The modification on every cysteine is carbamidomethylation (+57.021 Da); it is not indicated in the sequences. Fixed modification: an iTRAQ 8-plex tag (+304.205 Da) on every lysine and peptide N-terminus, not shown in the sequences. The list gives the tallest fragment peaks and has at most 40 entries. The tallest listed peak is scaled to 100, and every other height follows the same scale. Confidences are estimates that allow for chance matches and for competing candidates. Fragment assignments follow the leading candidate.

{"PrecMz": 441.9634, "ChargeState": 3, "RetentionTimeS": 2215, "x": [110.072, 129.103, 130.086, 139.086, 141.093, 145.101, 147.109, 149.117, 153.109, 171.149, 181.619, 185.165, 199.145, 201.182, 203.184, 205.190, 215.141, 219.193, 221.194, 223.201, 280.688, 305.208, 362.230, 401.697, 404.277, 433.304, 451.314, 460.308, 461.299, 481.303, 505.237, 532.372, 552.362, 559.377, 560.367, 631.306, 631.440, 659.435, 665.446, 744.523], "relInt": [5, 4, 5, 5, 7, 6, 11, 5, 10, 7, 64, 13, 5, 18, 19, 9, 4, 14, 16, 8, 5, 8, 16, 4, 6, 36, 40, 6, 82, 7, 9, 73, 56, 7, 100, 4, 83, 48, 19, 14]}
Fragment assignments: 451.314 is y1 +K; 552.362 is y2 +T; 665.446 is y3 +L; 362.230 is b1 +G; 461.299 is b2 +V; 560.367 is b3 +V; 659.435 is b4 +V; 433.304 is a2; 532.372 is a3; 631.440 is a4
Proposed peptide: GVVVLTK
Assignment confidence: 0.99
Formula: C47[13C]14H110N14[15N]2O15; Intensity explained: 65%; Bond coverage: 6 of 6; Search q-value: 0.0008; Protein: NADP-dependent oxidoreductase domain-containing protein (LOC102190498, A0A452EPL4); Residues: 264-270; Stretches of unproven order: none

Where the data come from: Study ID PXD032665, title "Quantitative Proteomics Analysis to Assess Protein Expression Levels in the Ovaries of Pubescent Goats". This one is from Capra hircus. The sample: strain: Anhui white goat; material: ovary; itraq mix: prepubertal and pubertal ovaries. Proteins were cut into peptides with trypsin. Instrument = Q Exactive HF.